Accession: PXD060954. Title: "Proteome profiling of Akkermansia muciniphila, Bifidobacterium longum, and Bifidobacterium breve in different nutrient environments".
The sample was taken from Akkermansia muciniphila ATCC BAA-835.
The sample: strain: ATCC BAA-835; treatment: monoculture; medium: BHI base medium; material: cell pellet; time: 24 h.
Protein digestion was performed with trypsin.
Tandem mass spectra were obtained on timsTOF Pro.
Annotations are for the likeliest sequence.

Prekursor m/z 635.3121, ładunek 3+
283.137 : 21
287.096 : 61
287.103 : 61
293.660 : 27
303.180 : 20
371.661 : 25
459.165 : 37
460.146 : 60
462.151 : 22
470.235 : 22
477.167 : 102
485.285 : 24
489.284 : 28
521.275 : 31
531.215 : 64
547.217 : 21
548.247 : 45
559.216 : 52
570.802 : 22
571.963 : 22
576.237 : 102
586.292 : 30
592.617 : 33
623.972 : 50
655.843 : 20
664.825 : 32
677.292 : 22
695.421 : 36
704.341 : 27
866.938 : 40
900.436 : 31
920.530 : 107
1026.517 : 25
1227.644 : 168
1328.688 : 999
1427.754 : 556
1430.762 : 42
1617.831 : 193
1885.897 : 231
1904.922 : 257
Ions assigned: 287.10 (b(3)); 303.18 (y(2)); 459.17 (b(4)-H2O); 460.15 (b(4)-NH3); 477.17 (b(4)); 521.28 (y(9)^2); 548.25 (a(5)); 559.22 (b(5)-NH3); 570.80 (y(10)^2); 576.24 (b(5)); 586.29 (y(5)); 655.84 (y(12)-H2O^2); 677.29 (b(6)); 1227.64 (y(11)); 1328.69 (y(12)); 1427.75 (y(13)); 1617.83 (y(14))
Proposed peptide: DGNW(kyn)VTSVRPTTPADQR
Match confidence: 90%
PTMs: oxidation to kynurenine on W4
Elemental formula: C79H126N26O29
Mass error: -2.1 ppm
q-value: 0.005
Protein: Lipoprotein (Amuc_0700, B2UQ02)
Residues: 111-127
Observed mass: 1902.914 Da
Order taken from the database: D1-N3, R9-T12, P13-D15, Q16-R17